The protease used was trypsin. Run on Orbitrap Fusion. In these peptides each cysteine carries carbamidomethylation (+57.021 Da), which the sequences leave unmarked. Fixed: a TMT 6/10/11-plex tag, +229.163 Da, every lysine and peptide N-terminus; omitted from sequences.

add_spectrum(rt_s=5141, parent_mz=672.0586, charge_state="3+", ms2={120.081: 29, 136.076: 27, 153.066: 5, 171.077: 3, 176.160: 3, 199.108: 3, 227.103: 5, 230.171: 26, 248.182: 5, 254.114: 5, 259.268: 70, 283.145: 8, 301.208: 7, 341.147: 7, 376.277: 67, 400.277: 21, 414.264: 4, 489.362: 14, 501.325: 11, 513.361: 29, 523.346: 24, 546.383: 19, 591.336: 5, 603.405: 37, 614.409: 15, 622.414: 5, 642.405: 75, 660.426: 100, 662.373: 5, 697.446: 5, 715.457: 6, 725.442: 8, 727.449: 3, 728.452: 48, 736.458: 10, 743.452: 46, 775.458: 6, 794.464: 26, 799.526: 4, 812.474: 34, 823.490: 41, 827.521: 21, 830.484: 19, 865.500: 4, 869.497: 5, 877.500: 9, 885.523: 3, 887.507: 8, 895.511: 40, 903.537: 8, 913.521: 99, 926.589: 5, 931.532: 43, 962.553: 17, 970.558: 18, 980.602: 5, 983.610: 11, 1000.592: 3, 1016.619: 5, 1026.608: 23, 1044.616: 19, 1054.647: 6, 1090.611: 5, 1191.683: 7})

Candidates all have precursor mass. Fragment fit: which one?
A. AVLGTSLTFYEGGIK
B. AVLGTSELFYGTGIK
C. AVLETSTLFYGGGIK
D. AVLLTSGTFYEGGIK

Answer: C
b and y ions matched to peaks: 8 for A, 8 for B, 16 for C and 8 for D.

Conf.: high, 99%
Peaks accounted for: 120.081 [imm F] | 136.076 [imm Y] | 230.171 [tag ion] | 301.208 [b1] | 376.277 [y1] | 400.277 [b2] | 489.362 [y2] | 513.361 [b3] | 546.383 [y3] | 603.405 [y4] | 614.409 [a4] | 642.405 [b4] | 660.426 [y5] | 715.457 [a5] | 725.442 [b5-H2O] | 743.452 [b5] | 812.474 [b6-H2O] | 823.490 [y6] | 830.484 [b6] | 903.537 [a7] | 913.521 [b7-H2O] | 931.532 [b7] | 970.558 [y7] | 1016.619 [a8] | 1026.608 [b8-H2O] | 1044.616 [b8] | 1191.683 [b9]